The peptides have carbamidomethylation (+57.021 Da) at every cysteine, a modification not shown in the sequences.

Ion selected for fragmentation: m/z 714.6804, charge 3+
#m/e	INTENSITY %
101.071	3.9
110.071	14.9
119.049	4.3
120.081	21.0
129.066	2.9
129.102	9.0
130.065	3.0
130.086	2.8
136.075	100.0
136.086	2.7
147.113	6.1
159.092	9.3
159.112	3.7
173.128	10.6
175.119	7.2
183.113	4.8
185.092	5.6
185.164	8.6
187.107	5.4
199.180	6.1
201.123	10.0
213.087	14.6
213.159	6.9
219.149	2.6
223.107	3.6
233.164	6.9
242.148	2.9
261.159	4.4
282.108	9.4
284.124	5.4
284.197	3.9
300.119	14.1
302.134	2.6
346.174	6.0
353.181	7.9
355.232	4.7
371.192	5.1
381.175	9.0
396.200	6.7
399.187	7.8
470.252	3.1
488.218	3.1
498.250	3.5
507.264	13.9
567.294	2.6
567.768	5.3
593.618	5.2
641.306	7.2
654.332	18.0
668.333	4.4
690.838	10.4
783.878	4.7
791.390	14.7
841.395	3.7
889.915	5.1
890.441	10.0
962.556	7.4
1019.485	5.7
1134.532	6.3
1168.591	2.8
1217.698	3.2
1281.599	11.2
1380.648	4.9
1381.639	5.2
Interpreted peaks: 175.119 [y1], 507.264 [y5], 654.332 [y6], 791.390 [y7], 396.200 [y7 2+], 1134.532 [y10], 567.768 [y10 2+], 1281.599 [y11], 641.306 [y11 2+], 1380.648 [y12], 690.838 [y12 2+], 783.878 [y14 2+], 841.395 [y15 2+], 889.915 [y16 2+], 593.618 [y16 3+], 201.123 [b2], 183.113 [b2-H2O], 346.174 [b3-H2O], 173.128 [a2], 159.112 [internal SV-CO], 185.092 [internal PD-CO], 187.107 [internal SV], 213.087 [internal PD], 282.108 [internal PDS-H2O], 284.124 [internal DSV-H2O], 300.119 [internal PDS], 302.134 [internal DSV], 399.187 [internal PDSV], 498.250 [internal PDSVV], 110.071 [imm H], 120.081 [imm F], 136.075 [imm Y]
ID: LSYPDSVVFDEVHFGGFAR - high
Modifications: none
Calculated monoisotopic mass: 2141.0218 Da
Precursor mass error: -1.1 ppm
Matched intensity: 69%
Cleavages seen: 11 of 18
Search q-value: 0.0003
Protein: Dolichyl-phosphate-mannose--protein mannosyltransferase (DASC09_027230, A0AAV5QMK5)
Observed mass: 2141.019 Da
Order not fixed by the main ion series: L1-S2, S6-V7, D10-V12, G15-A18

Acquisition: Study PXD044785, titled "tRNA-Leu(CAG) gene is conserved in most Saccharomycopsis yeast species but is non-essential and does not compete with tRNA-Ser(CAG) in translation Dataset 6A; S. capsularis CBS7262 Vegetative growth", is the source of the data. Source organism: Saccharomycopsis capsularis. Sample conditions: strain: CBS7262; material: cells; time: vegetative growth, 3 days; medium: YPD agar. Digestion protease: trypsin. Instrument and fragmentation method: Q Exactive, HCD.